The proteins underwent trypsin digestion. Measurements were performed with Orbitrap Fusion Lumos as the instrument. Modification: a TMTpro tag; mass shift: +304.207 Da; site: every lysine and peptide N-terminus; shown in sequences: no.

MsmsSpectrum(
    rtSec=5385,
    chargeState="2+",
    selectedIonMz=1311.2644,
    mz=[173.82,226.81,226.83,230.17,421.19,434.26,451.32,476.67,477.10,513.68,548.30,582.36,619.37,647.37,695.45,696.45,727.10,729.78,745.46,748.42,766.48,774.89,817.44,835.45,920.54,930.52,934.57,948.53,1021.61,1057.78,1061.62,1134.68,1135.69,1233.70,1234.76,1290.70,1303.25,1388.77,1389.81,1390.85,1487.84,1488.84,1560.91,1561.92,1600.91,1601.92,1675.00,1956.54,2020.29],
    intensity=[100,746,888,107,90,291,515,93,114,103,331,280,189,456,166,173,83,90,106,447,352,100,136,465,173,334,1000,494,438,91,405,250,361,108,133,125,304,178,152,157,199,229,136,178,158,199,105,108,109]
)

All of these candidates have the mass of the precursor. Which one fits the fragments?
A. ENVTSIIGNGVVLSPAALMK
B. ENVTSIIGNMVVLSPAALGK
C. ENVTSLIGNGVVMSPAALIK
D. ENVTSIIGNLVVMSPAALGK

A fits best. Matched b and y ions per candidate: 18 for A, 9 for B, 12 for C and 9 for D.

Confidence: 0.99
Labelled peaks:
ion	m/z
y1 +K	451.32
y2 +M	582.36
y3 +L	695.45
y4 +A	766.48
y6 +PA	934.57
y7 +S	1021.61
y8 +L	1134.68
y13	1560.91
b1 +E	434.26
b2 +N	548.30
b3 +V	647.37
b4 +T	748.42
b5 +S	835.45
b6 +I	948.53
b7 +I	1061.62
b11	1388.77
b12 +V	1487.84
b13 +L	1600.91
b5-H2O	817.44
b6-H2O	930.52
a3	619.37
a6	920.54
b12 isotope	1488.84
y13 isotope	1561.92
b13 isotope	1601.92